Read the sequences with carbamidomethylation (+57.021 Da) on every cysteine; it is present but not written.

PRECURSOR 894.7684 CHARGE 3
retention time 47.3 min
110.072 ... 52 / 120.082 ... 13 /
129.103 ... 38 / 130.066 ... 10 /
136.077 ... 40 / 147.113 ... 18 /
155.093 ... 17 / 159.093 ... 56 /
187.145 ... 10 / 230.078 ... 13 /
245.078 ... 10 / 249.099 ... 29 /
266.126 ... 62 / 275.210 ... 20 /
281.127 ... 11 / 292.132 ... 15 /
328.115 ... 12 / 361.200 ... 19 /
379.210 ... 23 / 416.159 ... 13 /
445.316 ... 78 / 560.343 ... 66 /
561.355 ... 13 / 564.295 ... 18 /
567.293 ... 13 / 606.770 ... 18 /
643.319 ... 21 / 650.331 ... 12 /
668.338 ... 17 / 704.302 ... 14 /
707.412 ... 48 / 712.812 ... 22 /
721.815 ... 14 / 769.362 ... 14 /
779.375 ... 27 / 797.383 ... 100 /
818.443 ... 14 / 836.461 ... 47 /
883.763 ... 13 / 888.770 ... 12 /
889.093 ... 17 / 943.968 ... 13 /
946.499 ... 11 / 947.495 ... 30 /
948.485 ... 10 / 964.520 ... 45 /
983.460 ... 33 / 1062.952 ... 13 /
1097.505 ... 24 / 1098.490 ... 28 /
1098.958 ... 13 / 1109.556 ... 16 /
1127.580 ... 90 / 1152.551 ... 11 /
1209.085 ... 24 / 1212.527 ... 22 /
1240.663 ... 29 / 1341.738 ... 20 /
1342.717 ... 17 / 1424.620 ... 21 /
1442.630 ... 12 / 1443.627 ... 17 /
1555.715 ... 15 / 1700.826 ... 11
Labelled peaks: 147.113 [y1], 275.210 [y2], 445.316 [y4], 560.343 [y5], 707.412 [y6], 836.461 [y7], 964.520 [y8], 1127.580 [y9], 564.295 [y9^2+], 1240.663 [y10], 1152.551 [y19^2+], 1209.085 [y20^2+], 266.126 [b2], 379.210 [b3], 567.293 [b5], 668.338 [b6], 797.383 [b7], 983.460 [b8], 1097.505 [b9], 1212.527 [b10], 606.770 [b10^2+], 1442.630 [b12], 721.815 [b12^2+], 1555.715 [b13], 129.103 [y1-18], 818.443 [y7-18], 946.499 [y8-18], 947.495 [y8-17], 1109.556 [y9-18], 249.099 [b2-17], 361.200 [b3-18], 650.331 [b6-18], 779.375 [b7-18], 1424.620 [b12-18], 712.812 [b12-18^2+], 769.362 [b13-18^2+], 888.770 [prec-18^3+], 889.093 [prec-17^3+], 230.078 [int(ND)], 245.078 [int(DE)], 292.132 [int(YQ)], 416.159 [int(WND)], 110.072 [immonium H], 120.082 [immonium F], 136.077 [immonium Y], 159.093 [immonium W], 1443.627 [b12 isotope]
Candidate: HQLSTTEWNDETLYQEFN(+0.98)GLKK
Confidence: 0.99
Monoisotopic mass: 2681.2609 Da
Intensity explained: 85%
Protein match: Chitotriosidase-1 (CHIT1, Q13231)
Protein's organism: Homo sapiens
Precursor neutral mass: 2681.283 Da

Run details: Biological source: Homo sapiens. Fragmentation was done with HCD.